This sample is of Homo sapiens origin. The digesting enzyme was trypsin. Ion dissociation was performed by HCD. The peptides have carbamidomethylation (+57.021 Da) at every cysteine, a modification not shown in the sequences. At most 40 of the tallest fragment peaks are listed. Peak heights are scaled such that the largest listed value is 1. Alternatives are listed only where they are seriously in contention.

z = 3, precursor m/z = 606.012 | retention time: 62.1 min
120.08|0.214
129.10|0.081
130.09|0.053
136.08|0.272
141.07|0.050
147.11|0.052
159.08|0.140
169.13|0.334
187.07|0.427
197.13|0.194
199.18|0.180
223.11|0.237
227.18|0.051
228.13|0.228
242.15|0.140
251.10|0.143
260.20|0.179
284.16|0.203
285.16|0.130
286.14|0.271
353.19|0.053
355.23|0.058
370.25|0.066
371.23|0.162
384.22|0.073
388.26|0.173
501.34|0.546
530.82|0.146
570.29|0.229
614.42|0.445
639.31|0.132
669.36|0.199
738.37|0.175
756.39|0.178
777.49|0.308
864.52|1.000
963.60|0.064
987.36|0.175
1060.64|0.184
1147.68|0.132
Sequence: GEVQGVVSPVSYLLQLK, firm
Mods: none; Molecular formula: C83H138N20O25; Monoisotopic mass: 1815.0142 Da; Matched intensity: 92%; Cleavages seen: 13 of 16; Protein: Disintegrin and metalloproteinase domain-containing protein 30 (ADAM30, Q9UKF2); Order not shown by the fragments: G1-E2, Q4-V6
Marked peaks: 864.52 y7, 501.34 y4, 614.42 y5, 187.07 b2, 169.13 PV-CO internal, 777.49 y6, 136.08 Imm-Y, 286.14 b3, 223.11 SY-CO internal, 570.29 b6, 228.13 VQ internal, 284.16 VSP internal, 669.36 b7, 197.13 PV internal, 1060.64 y9, 199.18 LL-CO internal, 260.20 y2, 756.39 b8, 738.37 b8-H2O, 388.26 y3, 371.23 y3-NH3, 530.82 y9++, 251.10 SY internal, 242.15 LQ internal, 159.08 a2, 1147.68 y10, 285.16 VQG internal, 129.10 y1-H2O, 384.22 VQGV internal, 370.25 y3-H2O, 963.60 y8, 355.23 LLQ internal, 130.09 y1-NH3, 147.11 y1, 227.18 LL internal